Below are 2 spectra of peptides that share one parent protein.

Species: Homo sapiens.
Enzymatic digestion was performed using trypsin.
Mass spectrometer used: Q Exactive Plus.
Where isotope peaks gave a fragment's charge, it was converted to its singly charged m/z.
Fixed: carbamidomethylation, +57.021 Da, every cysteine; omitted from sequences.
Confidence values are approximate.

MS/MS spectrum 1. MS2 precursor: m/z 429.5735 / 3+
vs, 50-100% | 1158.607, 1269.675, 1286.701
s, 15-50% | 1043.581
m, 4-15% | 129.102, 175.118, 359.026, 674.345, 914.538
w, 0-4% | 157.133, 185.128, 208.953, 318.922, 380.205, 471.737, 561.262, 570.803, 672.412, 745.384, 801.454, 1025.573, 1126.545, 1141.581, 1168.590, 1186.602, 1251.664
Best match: KDEIEREVLR
Chance of being right: 0.99
Peaks accounted for:
- 1158.607: y(9)+
- 1286.701: prec+
- 1043.581: y(8)+
- 914.538: y(7)+
- 175.118: y(1)+
- 672.412: y(5)+
- 1025.573: y(8)-H2O+
- 1141.581: y(9)-NH3+
- 801.454: y(6)+
- 570.803: y(9)-H2O++

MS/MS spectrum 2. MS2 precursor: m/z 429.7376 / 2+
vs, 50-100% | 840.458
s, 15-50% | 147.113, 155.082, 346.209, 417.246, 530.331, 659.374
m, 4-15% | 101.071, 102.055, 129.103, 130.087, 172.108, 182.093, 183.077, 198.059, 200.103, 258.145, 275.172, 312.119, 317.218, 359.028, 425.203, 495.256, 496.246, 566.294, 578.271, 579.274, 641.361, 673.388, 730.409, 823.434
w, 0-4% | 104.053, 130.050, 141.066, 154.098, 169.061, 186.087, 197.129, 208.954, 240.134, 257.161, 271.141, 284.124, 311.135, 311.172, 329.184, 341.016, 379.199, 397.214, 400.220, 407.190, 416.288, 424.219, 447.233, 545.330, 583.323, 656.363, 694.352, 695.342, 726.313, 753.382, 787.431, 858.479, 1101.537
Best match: QAELAAQK
Chance of being right: 0.99
Peaks accounted for:
- 417.246: y(4)+
- 346.209: y(3)+
- 530.331: y(5)+
- 147.113: y(1)+
- 659.374: y(6)+
- 129.103: y(1)-H2O+
- 183.077: b(2)-NH3+
- 312.119: b(3)-NH3+
- 566.294: b(6)-H2O+
- 258.145: y(2)-NH3+
- 641.361: y(6)-H2O+
- 130.087: y(1)-NH3+
- 101.071: a(1)+
- 495.256: b(5)-H2O+
- 102.055: imm(E)
- 200.103: b(2)+
- 425.203: b(4)-NH3+
- 172.108: a(2)+
- 730.409: y(7)+
- 182.093: b(2)-H2O+
- 275.172: y(2)+
- 496.246: b(5)-NH3+
- 257.161: y(2)-H2O+
- 694.352: b(7)-H2O+
- 424.219: b(4)-H2O+
- 400.220: y(4)-NH3+
- 695.342: b(7)-NH3+
- 271.141: int(AAQ)
- 311.135: b(3)-H2O+
- 329.184: y(3)-NH3+

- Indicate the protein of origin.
  Arginine and glutamate-rich protein 1 (ARGLU1, Q9NWB6).

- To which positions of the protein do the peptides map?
  KDEIEREVLR (150-159), QAELAAQK (181-188).

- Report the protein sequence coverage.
  Together they cover 18 out of 273 residues (7%).